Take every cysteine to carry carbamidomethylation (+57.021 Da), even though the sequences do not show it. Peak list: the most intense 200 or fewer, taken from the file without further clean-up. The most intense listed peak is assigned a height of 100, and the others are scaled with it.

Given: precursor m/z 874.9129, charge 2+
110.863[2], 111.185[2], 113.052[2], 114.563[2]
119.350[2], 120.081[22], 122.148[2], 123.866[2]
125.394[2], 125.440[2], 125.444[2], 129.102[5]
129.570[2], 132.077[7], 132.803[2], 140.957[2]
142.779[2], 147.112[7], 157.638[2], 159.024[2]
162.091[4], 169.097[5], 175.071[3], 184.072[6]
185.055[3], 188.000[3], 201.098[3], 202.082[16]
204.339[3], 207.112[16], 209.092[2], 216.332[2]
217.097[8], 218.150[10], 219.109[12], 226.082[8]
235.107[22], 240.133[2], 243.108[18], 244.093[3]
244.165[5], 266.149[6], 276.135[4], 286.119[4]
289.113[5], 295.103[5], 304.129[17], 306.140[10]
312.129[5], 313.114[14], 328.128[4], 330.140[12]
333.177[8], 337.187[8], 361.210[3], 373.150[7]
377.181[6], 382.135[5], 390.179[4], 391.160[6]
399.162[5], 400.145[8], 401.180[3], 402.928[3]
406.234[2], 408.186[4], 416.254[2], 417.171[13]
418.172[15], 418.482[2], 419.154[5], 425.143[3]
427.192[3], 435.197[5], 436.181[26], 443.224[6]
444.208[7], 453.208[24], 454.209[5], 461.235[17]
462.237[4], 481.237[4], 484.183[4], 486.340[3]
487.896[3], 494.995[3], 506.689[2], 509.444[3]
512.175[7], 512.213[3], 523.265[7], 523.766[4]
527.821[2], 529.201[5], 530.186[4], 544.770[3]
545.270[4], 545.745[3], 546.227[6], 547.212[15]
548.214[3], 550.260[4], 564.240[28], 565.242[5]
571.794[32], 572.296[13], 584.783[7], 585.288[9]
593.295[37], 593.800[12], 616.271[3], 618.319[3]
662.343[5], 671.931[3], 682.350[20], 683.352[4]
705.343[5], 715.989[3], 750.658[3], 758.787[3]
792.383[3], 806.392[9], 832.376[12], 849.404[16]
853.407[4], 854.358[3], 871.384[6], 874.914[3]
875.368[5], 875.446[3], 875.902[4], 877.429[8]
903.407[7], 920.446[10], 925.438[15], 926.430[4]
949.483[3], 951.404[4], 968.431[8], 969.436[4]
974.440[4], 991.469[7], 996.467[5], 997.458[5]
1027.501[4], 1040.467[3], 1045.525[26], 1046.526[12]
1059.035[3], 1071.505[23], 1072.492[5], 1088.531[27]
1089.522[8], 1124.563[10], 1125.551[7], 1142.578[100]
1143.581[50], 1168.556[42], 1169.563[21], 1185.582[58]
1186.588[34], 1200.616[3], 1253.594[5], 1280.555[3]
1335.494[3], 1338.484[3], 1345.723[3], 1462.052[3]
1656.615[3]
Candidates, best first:
1. FSSNQPPAAGSSR[Deamidated]QDAK, 0.95
Monoisotopic mass: 1747.8125 Da | Matched intensity: 49% | Backbone bonds with an ion: 13 of 16 | Organism: Homo sapiens | Precursor neutral mass: 1747.811 Da | Stretches of unproven order: F1-S2, S3-N4
Fragment assignments: Imm-F (120.081) | y_1-18 (129.102) | y_1 (147.112) | int(PA) (169.097) | int(SS) (175.071) | int(SN-18) (184.072) | int(SN) (202.082) | a_2 (207.112) | b_2-18 (217.097) | y_2 (218.150) | b_2 (235.107) | int(PAA) (240.133) | int(NQ) (243.108) | int(QD) (244.093) | int(PPA) (266.149) | int(SSN) (289.113) | b_3-18 (304.129) | int(SNQ-18) (312.129) | int(SNQ) (330.140) | y_3 (333.177) | int(PPAA) (337.187) | int(R[Deamidated]QD) (401.180) | a_4 (408.186) | int(SSNQ) (417.171) | b_4-18 (418.172) | b_4-17 (419.154) | int(SNQP) (427.192) | b_4 (436.181) | y_4-18 (443.224) | y_4-17 (444.208) | y_4 (461.235) | y_4 isotope (462.237) | int(PPAAGS) (481.237) | y_11^2 (544.770) | b_5-18 (546.227) | b_5-17 (547.212) | b_5-17 isotope (548.214) | b_5 (564.240) | b_5 isotope (565.242) | y_12-17^2 (584.783) | y_12-17^2 isotope (585.288) | y_12^2 (593.295) | y_12^2 isotope (593.800) | y_5 (618.319) | y_7 (792.383) | y_8-17 (832.376) | y_8 (849.404) | prec^2 (874.914) | y_9-17 (903.407) | y_9 (920.446) | y_10 (991.469) | y_11-17 (1071.505) | y_11 (1088.531) | y_12-17 (1168.556) | y_12-17 isotope (1169.563) | y_12 (1185.582) | y_12 isotope (1186.588)

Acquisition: The sample was prepared from Homo sapiens. Sample details: clinical group: histologically normal; time: adult; material: spinal cord; extract: basic reversed-phase peptide fractionation; method: basic reversed-phase fractionation, LTQ Orbitrap Elite; fraction: 19. The protease used was trypsin. Fragmentation technique: HCD.